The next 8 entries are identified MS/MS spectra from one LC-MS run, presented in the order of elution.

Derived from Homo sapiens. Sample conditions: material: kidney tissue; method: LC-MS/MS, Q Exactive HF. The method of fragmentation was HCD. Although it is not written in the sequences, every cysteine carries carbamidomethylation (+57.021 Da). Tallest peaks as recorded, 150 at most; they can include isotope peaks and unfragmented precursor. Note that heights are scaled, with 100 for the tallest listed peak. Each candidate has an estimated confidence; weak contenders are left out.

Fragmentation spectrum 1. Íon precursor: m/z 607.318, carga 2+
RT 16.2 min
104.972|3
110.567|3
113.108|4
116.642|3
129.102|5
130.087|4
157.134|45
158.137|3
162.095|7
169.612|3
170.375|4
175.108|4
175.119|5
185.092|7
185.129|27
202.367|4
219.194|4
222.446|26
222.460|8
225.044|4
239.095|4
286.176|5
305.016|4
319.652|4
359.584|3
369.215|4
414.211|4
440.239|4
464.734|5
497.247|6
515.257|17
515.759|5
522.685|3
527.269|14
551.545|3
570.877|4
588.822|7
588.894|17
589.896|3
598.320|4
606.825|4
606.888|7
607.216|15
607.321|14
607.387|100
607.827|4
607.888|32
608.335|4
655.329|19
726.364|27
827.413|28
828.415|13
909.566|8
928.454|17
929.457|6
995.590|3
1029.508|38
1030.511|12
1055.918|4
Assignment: AITTTAQSHQR, probability 99%
Backbone bonds with an ion: 8 of 10
Peak labels:
m/z 157.134: a2
m/z 1029.508: y9
m/z 827.413: y7
m/z 726.364: y6
m/z 185.129: b2
m/z 655.329: y5
m/z 928.454: y8
m/z 515.257: y9^2
m/z 607.321: parent^2
m/z 527.269: y4
m/z 828.415: y7+i
m/z 1030.511: y9+i
m/z 929.457: y8+i
m/z 515.759: y9^2+i
m/z 286.176: b3
m/z 175.119: y1
m/z 464.734: y8^2
m/z 369.215: b4-H2O
m/z 607.827: parent^2+i
m/z 440.239: y3
m/z 319.652: y5-NH3^2
m/z 414.211: y7^2
m/z 608.335: parent^2+2i
m/z 158.137: a2+i

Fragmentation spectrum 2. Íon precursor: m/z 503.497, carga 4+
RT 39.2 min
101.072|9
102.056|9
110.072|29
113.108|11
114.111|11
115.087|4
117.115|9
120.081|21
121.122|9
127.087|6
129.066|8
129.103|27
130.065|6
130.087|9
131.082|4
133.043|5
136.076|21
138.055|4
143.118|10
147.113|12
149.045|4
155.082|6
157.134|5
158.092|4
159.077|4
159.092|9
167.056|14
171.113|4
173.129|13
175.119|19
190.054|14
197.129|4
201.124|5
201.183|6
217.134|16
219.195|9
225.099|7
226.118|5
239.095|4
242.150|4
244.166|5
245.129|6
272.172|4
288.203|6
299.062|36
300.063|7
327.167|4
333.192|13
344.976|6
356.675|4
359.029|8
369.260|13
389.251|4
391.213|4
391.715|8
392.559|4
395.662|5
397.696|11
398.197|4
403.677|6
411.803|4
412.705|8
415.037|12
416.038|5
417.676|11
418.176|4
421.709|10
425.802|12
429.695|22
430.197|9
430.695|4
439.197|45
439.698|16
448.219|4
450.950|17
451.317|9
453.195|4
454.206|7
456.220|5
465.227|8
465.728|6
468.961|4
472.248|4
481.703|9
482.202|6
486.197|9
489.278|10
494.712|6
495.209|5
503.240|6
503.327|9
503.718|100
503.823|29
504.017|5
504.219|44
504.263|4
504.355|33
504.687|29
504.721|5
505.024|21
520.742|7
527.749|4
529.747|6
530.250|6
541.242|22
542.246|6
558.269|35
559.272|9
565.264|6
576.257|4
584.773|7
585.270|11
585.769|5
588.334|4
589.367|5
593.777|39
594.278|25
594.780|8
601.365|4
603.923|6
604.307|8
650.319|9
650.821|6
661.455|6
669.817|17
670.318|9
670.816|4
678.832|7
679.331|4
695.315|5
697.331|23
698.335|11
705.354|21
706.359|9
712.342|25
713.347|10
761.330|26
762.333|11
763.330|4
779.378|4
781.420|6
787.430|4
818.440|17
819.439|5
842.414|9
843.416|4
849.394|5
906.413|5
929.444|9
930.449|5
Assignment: KWENPGLGAESHTDSLRN, probability 99%
Backbone bonds with an ion: 12 of 17
Peak labels:
m/z 593.777: y11^2
m/z 558.269: b4
m/z 110.072: imm(H)
m/z 594.278: y11^2+i
m/z 712.342: b6
m/z 541.242: b4-NH3
m/z 705.354: y6
m/z 713.347: b6+i
m/z 421.709: y7^2
m/z 489.278: y4
m/z 559.272: b4+i
m/z 706.359: y6+i
m/z 650.319: y12^2
m/z 159.092: imm(W)
m/z 842.414: y7
m/z 102.056: imm(E)
m/z 929.444: y8
m/z 604.307: y5
m/z 594.780: y11^2+2i
m/z 412.705: y7-H2O^2
m/z 465.227: y8^2
m/z 584.773: y11-H2O^2
m/z 678.832: y13^2
m/z 520.742: y9-H2O^2
m/z 565.264: y10^2
m/z 650.821: y12^2+i
m/z 542.246: b4-NH3+i
m/z 529.747: y9^2
m/z 465.728: y8^2+i
m/z 530.250: y9^2+i
m/z 456.220: y8-H2O^2
m/z 695.315: b6-NH3
m/z 930.449: y8+i
m/z 472.248: y4-NH3
m/z 356.675: b6^2
m/z 843.416: y7+i
m/z 242.150: internal LGA
m/z 679.331: y13^2+i
m/z 158.092: b2^2

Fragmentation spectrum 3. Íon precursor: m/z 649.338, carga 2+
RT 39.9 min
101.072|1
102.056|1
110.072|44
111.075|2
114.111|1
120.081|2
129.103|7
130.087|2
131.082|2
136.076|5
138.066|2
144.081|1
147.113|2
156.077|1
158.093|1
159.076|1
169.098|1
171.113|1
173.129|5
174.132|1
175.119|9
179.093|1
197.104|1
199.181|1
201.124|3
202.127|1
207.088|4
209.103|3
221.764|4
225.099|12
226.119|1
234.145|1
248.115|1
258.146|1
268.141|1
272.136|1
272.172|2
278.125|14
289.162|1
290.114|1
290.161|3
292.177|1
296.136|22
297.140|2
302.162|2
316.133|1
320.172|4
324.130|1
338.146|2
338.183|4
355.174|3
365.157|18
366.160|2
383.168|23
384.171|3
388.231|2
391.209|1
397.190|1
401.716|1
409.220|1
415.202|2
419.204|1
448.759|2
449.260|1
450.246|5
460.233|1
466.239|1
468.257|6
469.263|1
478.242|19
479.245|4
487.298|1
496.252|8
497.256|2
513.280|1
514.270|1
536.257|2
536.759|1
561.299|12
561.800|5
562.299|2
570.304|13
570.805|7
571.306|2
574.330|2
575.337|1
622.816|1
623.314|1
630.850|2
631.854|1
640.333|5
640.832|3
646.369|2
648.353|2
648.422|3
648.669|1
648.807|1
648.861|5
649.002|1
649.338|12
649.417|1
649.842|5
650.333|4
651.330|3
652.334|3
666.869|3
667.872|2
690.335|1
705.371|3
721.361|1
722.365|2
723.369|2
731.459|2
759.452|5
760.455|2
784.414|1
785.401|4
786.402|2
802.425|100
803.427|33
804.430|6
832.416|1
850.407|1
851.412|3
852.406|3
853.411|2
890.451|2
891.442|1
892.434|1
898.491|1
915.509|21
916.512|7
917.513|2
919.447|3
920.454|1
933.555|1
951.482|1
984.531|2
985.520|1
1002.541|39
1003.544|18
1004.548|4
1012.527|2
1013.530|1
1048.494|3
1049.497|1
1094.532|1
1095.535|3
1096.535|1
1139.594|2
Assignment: SAHSLPMSVVNR, probability 99%
Backbone bonds with an ion: 10 of 11
Peak labels:
m/z 802.425: y7
m/z 110.072: imm(H)
m/z 1002.541: y9
m/z 803.427: y7+i
m/z 383.168: b4
m/z 296.136: b3
m/z 915.509: y8
m/z 478.242: b5-H2O
m/z 365.157: b4-H2O
m/z 1003.544: y9+i
m/z 278.125: b3-H2O
m/z 570.304: y10^2
m/z 225.099: internal HS
m/z 561.299: y10-H2O^2
m/z 649.338: parent^2
m/z 175.119: y1
m/z 496.252: b5
m/z 570.805: y10^2+i
m/z 916.512: y8+i
m/z 804.430: y7+2i
m/z 468.257: a5
m/z 173.129: internal SL-CO
m/z 561.800: y10-H2O^2+i
m/z 640.333: parent-H2O^2
m/z 649.842: parent^2+i
m/z 338.183: internal HSL
m/z 785.401: y7-NH3
m/z 479.245: b5-H2O+i
m/z 207.088: internal HS-H2O
m/z 320.172: internal HSL-H2O
m/z 1004.548: y9+2i
m/z 384.171: b4+i
m/z 640.832: parent-H2O^2+i
m/z 355.174: a4
m/z 201.124: internal SL
m/z 209.103: internal AH
m/z 705.371: y6
m/z 366.160: b4-H2O+i
m/z 574.330: y5
m/z 297.140: b3+i
m/z 984.531: y9-H2O
m/z 388.231: y3
m/z 917.513: y8+2i
m/z 415.202: internal PMSV
m/z 497.256: b5+i
m/z 131.082: a2
m/z 786.402: y7-NH3+i
m/z 571.306: y10^2+2i
m/z 562.299: y10-H2O^2+2i
m/z 1139.594: y10
m/z 111.075: imm(H)+i
m/z 985.520: y9-NH3
m/z 289.162: y2
m/z 784.414: y7-H2O
m/z 316.133: internal PMS
m/z 174.132: internal SL-CO+i
m/z 272.136: y2-NH3
m/z 159.076: b2
m/z 197.104: internal HS-CO
m/z 575.337: y5+i
m/z 268.141: a3
m/z 514.270: internal PMSVV
m/z 892.434: b9-H2O
m/z 487.298: y4
m/z 898.491: y8-NH3
m/z 158.093: y1-NH3
m/z 401.716: y7^2
m/z 469.263: a5+i
m/z 397.190: b8-H2O^2
m/z 409.220: internal AHSL
m/z 202.127: internal SL+i

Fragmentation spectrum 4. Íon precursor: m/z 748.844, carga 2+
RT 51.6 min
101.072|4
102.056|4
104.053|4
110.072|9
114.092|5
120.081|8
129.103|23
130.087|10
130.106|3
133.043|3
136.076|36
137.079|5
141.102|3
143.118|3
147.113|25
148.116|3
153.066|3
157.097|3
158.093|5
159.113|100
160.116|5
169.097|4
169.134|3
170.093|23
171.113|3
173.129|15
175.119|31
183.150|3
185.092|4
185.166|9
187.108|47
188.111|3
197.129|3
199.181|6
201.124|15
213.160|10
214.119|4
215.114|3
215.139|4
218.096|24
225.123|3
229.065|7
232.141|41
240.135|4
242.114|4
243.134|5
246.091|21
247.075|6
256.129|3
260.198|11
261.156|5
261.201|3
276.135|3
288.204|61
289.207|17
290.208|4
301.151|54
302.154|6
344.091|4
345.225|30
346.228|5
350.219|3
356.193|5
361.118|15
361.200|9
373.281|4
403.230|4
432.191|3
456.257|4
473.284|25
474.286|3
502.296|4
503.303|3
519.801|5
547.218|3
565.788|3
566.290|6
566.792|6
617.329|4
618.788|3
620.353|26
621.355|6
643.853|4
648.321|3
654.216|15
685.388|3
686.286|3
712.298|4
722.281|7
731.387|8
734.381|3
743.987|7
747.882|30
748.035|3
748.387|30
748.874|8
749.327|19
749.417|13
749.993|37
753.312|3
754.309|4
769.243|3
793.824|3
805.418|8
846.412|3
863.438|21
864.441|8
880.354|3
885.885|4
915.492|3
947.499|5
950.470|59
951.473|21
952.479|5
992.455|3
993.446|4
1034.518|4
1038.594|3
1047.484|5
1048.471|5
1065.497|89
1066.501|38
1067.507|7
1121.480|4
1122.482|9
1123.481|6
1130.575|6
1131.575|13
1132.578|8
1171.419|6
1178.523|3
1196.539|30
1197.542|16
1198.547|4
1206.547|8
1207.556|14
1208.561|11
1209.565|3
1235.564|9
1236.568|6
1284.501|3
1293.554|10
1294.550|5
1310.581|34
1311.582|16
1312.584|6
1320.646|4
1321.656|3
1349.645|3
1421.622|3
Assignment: SVNMDSDQFQLGR, probability 99%
Backbone bonds with an ion: 10 of 12
Peak labels:
m/z 159.113: a2
m/z 1065.497: y9
m/z 950.470: y8
m/z 301.151: b3
m/z 187.108: b2
m/z 232.141: y2
m/z 1066.501: y9+i
m/z 1310.581: y11
m/z 175.119: y1
m/z 1196.539: y10
m/z 345.225: y3
m/z 620.353: y5
m/z 473.284: y4
m/z 218.096: internal NM-CO
m/z 951.473: y8+i
m/z 246.091: internal NM
m/z 863.438: y7
m/z 1311.582: y11+i
m/z 1197.542: y10+i
m/z 361.118: internal NMD
m/z 1293.554: y11-NH3
m/z 864.441: y7+i
m/z 120.081: imm(F)
m/z 731.387: y6-NH3
m/z 1067.507: y9+2i
m/z 621.355: y5+i
m/z 247.075: internal MD
m/z 1312.584: y11+2i
m/z 302.154: b3+i
m/z 1047.484: y9-H2O
m/z 158.093: y1-NH3
m/z 952.479: y8+2i
m/z 1294.550: y11-NH3+i
m/z 346.228: y3+i
m/z 160.116: a2+i
m/z 1048.471: y9-NH3
m/z 214.119: internal VN
m/z 1198.547: y10+2i
m/z 101.072: imm(Q)
m/z 169.097: b2-H2O
m/z 104.053: imm(M)
m/z 456.257: y4-NH3
m/z 432.191: b4
m/z 188.111: b2+i
m/z 171.113: internal LG
m/z 547.218: b5
m/z 474.286: y4+i
m/z 215.114: y2-NH3
m/z 143.118: internal LG-CO
m/z 276.135: internal QF
m/z 1178.523: y10-H2O
m/z 846.412: y7-NH3

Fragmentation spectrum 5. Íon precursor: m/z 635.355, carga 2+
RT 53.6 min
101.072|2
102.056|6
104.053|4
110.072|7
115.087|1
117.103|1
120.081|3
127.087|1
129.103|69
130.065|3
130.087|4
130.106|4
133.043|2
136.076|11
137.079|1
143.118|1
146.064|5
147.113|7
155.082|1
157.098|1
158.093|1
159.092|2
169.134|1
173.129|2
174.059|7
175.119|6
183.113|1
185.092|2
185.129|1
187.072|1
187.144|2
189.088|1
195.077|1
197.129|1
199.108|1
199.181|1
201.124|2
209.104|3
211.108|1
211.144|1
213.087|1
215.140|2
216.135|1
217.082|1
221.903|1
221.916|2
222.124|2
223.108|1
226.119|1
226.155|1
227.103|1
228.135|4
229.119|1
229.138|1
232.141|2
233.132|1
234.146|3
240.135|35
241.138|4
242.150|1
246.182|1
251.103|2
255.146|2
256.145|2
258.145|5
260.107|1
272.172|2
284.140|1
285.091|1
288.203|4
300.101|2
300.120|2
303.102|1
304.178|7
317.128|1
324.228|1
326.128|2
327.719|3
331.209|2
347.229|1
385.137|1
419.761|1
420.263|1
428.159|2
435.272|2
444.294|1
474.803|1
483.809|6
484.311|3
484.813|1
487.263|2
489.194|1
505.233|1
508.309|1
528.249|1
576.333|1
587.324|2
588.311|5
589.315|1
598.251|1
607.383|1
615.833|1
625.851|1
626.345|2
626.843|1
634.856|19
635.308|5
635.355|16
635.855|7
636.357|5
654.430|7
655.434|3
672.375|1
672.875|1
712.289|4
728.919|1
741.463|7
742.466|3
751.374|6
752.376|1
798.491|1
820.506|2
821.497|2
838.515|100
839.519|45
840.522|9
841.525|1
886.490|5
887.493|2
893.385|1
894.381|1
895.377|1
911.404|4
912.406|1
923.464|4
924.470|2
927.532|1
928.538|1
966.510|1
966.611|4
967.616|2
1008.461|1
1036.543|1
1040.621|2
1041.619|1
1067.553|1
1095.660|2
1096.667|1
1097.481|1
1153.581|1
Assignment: (+43.01)-MEKPSPLLVGR, probability 99%
Backbone bonds with an ion: 9 of 10
Peak labels:
m/z 838.515: y8
m/z 839.519: y8+i
m/z 635.355: parent^2
m/z 840.522: y8+2i
m/z 741.463: y7
m/z 654.430: y6
m/z 635.855: parent^2+i
m/z 102.056: imm(E)
m/z 483.809: y9^2
m/z 175.119: y1
m/z 636.357: parent^2+2i
m/z 966.611: y9
m/z 104.053: imm(M)
m/z 484.311: y9^2+i
m/z 327.719: y6^2
m/z 655.434: y6+i
m/z 742.466: y7+i
m/z 232.141: y2
m/z 967.616: y9+i
m/z 331.209: y3
m/z 820.506: y8-H2O
m/z 1095.660: y10
m/z 821.497: y8-NH3
m/z 626.345: parent-H2O^2
m/z 419.761: y8^2
m/z 444.294: y4
m/z 484.813: y9^2+2i
m/z 607.383: internal PSPLLV
m/z 158.093: y1-NH3
m/z 841.525: y8+3i
m/z 420.263: y8^2+i
m/z 626.843: parent-H2O^2+i
m/z 1096.667: y10+i
m/z 474.803: y9-H2O^2
m/z 324.228: internal PLL

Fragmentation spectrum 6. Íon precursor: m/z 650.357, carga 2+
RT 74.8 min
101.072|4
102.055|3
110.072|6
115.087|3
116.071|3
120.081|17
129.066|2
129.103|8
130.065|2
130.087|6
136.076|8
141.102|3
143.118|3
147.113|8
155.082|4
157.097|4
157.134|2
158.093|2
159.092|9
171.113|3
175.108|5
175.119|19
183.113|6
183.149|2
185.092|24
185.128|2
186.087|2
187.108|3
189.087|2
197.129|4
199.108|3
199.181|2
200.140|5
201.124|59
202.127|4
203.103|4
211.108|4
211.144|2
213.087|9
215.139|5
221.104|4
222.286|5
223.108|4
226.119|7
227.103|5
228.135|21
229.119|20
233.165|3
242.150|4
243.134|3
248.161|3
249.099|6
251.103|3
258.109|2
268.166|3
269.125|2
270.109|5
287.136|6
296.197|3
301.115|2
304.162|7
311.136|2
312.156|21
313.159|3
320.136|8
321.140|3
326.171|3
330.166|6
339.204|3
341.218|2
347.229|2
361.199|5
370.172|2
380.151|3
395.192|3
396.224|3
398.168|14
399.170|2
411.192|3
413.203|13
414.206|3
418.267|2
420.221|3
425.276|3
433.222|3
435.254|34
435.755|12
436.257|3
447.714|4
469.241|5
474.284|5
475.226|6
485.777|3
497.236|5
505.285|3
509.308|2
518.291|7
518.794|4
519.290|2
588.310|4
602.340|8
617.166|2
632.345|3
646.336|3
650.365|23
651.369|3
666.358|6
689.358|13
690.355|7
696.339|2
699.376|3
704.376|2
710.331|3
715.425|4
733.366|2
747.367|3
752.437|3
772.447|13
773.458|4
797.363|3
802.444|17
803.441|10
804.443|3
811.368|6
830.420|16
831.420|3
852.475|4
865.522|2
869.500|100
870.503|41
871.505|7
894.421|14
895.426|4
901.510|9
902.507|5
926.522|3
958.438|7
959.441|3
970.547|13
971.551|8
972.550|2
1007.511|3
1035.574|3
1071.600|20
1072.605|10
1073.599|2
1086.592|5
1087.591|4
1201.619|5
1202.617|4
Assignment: N(+0.98)ITTPGLQIWR, probability 99%
Backbone bonds with an ion: 9 of 10
Peak labels:
m/z 869.500: y7
m/z 201.124: a2
m/z 870.503: y7+i
m/z 435.254: y7^2
m/z 185.092: internal TT-H2O
m/z 312.156: b3-H2O
m/z 1071.600: y9
m/z 229.119: b2
m/z 175.119: y1
m/z 413.203: b4-H2O
m/z 970.547: y8
m/z 772.447: y6
m/z 435.755: y7^2+i
m/z 1072.605: y9+i
m/z 159.092: imm(W)
m/z 602.340: y4
m/z 971.551: y8+i
m/z 871.505: y7+2i
m/z 330.166: b3
m/z 361.199: y2
m/z 474.284: y3
m/z 175.108: internal TT-CO
m/z 215.139: internal IT
m/z 211.108: b2-H2O
m/z 852.475: y7-NH3
m/z 202.127: a2+i
m/z 101.072: imm(Q)
m/z 203.103: internal TT
m/z 773.458: y6+i
m/z 242.150: internal LQ
m/z 197.129: internal IT-H2O
m/z 155.082: internal PG
m/z 715.425: y5
m/z 199.108: internal TP
m/z 485.777: y8^2
m/z 396.224: internal PGLQ
m/z 414.206: b4-H2O+i
m/z 143.118: internal GL-CO
m/z 436.257: y7^2+2i
m/z 313.159: b3-H2O+i
m/z 171.113: internal GL
m/z 268.166: internal PGL
m/z 1073.599: y9+2i
m/z 972.550: y8+2i
m/z 158.093: y1-NH3
m/z 509.308: internal PGLQI

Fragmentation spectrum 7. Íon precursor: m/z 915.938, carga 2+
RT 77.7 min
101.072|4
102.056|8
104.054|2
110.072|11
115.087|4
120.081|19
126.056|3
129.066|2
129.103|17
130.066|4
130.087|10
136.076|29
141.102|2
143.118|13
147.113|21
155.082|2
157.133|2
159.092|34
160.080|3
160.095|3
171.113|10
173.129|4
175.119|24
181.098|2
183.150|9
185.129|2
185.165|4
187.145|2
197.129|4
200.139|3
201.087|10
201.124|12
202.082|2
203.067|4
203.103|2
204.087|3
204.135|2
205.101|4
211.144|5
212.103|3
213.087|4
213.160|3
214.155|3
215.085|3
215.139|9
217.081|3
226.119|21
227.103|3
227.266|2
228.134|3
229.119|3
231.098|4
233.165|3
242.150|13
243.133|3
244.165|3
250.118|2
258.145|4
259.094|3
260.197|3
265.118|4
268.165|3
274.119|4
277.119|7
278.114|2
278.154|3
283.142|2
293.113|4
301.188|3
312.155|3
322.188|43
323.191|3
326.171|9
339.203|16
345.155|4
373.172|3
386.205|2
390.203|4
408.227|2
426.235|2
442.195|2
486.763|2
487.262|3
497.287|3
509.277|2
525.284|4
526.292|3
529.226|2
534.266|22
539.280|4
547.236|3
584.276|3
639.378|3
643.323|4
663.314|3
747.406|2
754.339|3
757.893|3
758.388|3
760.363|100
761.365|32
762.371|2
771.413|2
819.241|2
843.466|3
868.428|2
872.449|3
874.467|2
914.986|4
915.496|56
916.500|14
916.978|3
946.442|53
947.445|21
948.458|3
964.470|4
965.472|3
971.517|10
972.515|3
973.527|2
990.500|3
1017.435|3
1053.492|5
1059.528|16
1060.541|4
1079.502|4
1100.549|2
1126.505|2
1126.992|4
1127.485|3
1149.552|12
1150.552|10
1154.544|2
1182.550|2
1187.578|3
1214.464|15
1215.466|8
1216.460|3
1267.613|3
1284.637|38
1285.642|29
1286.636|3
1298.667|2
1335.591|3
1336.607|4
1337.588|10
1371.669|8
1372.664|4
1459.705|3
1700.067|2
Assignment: GLSDSSPQLWPEPDFR, probability 99%
Backbone bonds with an ion: 13 of 15
Peak labels:
m/z 760.363: y6
m/z 946.442: y7
m/z 322.188: y2
m/z 1284.637: y10
m/z 159.092: imm(W)
m/z 761.365: y6+i
m/z 1285.642: y10+i
m/z 175.119: y1
m/z 534.266: y4
m/z 226.119: internal PQ
m/z 947.445: y7+i
m/z 120.081: imm(F)
m/z 1059.528: y8
m/z 339.203: internal PQL
m/z 143.118: a2
m/z 242.150: internal QL
m/z 201.124: internal LS
m/z 171.113: b2
m/z 102.056: imm(E)
m/z 1371.669: y11
m/z 1053.492: b10-H2O
m/z 213.087: internal PD
m/z 101.072: imm(Q)
m/z 173.129: internal LS-CO
m/z 258.145: b3
m/z 1372.664: y11+i
m/z 525.284: internal PQLW
m/z 203.067: internal SD
m/z 1060.541: y8+i
m/z 373.172: b4
m/z 214.155: internal QL-CO
m/z 323.191: y2+i
m/z 754.339: b8-H2O
m/z 1286.636: y10+2i
m/z 227.103: internal PE
m/z 547.236: b6
m/z 160.095: imm(W)+i
m/z 1187.578: y9
m/z 663.314: y5
m/z 1267.613: y10-NH3
m/z 529.226: b6-H2O
m/z 762.371: y6+2i
m/z 426.235: internal SPQL
m/z 442.195: b5-H2O

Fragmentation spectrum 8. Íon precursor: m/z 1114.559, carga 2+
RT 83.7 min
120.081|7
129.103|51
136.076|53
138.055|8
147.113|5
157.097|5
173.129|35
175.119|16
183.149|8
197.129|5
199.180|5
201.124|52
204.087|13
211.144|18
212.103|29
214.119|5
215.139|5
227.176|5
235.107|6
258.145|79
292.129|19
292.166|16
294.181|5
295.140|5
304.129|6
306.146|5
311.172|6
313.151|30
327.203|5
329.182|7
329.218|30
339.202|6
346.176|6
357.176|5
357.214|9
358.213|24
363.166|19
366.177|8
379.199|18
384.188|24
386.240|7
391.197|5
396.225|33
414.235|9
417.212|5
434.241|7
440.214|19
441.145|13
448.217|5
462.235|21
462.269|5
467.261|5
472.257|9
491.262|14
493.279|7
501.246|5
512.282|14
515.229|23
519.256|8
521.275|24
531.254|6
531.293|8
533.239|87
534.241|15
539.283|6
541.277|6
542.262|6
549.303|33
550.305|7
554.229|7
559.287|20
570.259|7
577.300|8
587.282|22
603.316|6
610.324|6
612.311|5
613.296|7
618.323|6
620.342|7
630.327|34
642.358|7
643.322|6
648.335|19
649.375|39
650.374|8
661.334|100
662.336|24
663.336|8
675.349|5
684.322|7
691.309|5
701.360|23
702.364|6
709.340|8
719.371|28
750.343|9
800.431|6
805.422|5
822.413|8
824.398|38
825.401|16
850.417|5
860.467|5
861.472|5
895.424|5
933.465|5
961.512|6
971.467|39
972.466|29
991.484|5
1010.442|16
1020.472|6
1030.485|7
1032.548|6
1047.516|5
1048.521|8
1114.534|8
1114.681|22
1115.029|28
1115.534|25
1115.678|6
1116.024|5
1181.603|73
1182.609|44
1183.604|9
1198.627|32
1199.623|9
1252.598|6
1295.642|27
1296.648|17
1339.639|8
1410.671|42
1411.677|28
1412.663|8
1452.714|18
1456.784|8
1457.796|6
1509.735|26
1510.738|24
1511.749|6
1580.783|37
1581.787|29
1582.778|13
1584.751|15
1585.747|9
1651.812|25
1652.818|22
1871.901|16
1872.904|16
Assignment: SLGVGYAAVDNPIFYKPNTAM, probability 99%
Backbone bonds with an ion: 14 of 20
Peak labels:
m/z 661.334: y6
m/z 533.239: y5
m/z 258.145: b3
m/z 1181.603: y10
m/z 136.076: imm(Y)
m/z 201.124: b2
m/z 129.103: internal GV-CO
m/z 1182.609: y10+i
m/z 1410.671: y12
m/z 649.375: internal PIFYK
m/z 971.467: y8
m/z 824.398: y7
m/z 1580.783: y14
m/z 173.129: a2
m/z 630.327: b7-H2O
m/z 396.225: b5-H2O
m/z 549.303: a6
m/z 313.151: internal PNT
m/z 329.218: a4
m/z 212.103: internal NP
m/z 1581.787: y14+i
m/z 972.466: y8+i
m/z 1411.677: y12+i
m/z 719.371: b8
m/z 1295.642: y11
m/z 1509.735: y13
m/z 1651.812: y15
m/z 1510.738: y13+i
m/z 521.275: internal PIFY
m/z 662.336: y6+i
m/z 384.188: internal PNTA
m/z 358.213: internal PIF
m/z 701.360: b8-H2O
m/z 515.229: y5-H2O
m/z 1652.818: y15+i
m/z 559.287: b6-H2O
m/z 292.129: internal GYA
m/z 440.214: internal DNPI
m/z 648.335: b7
m/z 363.166: internal GYAA
m/z 211.144: internal PI
m/z 1296.648: y11+i
m/z 825.401: y7+i
m/z 292.166: internal YK
m/z 1872.904: y17+i
m/z 1871.901: y17
m/z 534.241: y5+i
m/z 1582.778: y14+2i
m/z 472.257: internal NPIF
m/z 357.214: b4
m/z 414.235: b5
m/z 1183.604: y10+2i
m/z 577.300: b6
m/z 663.336: y6+2i
m/z 650.374: internal PIFYK+i
m/z 183.149: internal PI-CO
m/z 1030.485: b11-NH3
m/z 550.305: a6+i
m/z 120.081: imm(F)
m/z 620.342: a7
m/z 386.240: a5
m/z 235.107: internal YA
m/z 702.364: b8-H2O+i
m/z 339.202: b4-H2O
m/z 1511.749: y13+2i
m/z 800.431: b9-H2O
m/z 643.322: y6-H2O
m/z 304.129: y3-H2O
m/z 327.203: internal LGVG
m/z 157.097: internal GV
m/z 214.119: internal GVG
m/z 391.197: internal VGYA
m/z 306.146: internal YAA
m/z 1047.516: b11
m/z 357.176: internal AAVD
m/z 295.140: internal PNT-H2O
m/z 933.465: b10